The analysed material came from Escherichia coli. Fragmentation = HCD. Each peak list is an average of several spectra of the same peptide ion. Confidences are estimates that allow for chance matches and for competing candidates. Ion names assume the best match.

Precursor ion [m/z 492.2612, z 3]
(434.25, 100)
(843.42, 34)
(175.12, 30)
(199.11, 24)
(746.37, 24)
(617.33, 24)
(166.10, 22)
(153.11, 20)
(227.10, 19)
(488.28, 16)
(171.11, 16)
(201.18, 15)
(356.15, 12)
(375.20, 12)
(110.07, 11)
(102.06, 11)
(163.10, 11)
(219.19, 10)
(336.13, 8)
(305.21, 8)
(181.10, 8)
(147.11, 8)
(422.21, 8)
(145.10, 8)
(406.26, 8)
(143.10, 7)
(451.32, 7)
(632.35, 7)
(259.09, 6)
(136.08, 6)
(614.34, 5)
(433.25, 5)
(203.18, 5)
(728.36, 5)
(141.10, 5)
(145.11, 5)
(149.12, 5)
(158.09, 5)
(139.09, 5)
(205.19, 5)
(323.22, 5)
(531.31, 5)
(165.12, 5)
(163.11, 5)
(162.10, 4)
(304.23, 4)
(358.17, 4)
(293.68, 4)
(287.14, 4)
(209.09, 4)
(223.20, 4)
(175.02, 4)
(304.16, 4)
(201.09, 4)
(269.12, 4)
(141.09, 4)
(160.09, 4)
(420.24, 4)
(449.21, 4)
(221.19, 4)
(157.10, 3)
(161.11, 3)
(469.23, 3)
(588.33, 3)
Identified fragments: 175.12 (y1 +R), 304.16 (y2 +E), 375.20 (y3 +A), 488.28 (y4 +L), 617.33 (y5 +E), 746.37 (y6 +E), 843.42 (y7 +P), 422.21 (y7++), 434.25 (b1 +[iTRAQ8plex]-E), 531.31 (b2 +P), 632.35 (b3 +T), 158.09 (y1-NH3), 287.14 (y2-NH3), 358.17 (y3-NH3), 728.36 (y6-H2O), 614.34 (b3-H2O), 406.26 (a1), 171.11 (internal-PT-CO), 181.10 (internal-PT-H2O), 199.11 (internal-PT), 201.09 (internal-AE), 209.09 (internal-PE-H2O), 227.10 (internal-PE), 259.09 (internal-EE), 356.15 (internal-PEE), 469.23 (internal-PEEL), 102.06 (imm(E)), 305.21 (whole tag)
Potential peptides:
1. [iTRAQ8plex]-EPTPEELAER: confident, 99%
Modifications: an iTRAQ 8-plex tag on the N-terminus
Molecular formula: C56[13C]7H103N16[15N]O23
Theoretical neutral mass: 1473.7618 Da
Bonds covered: 9 of 9
From protein: RNA polymerase sigma factor RpoD (rpoD, P00579)
Species: Escherichia coli
Residues whose order the peaks leave open: none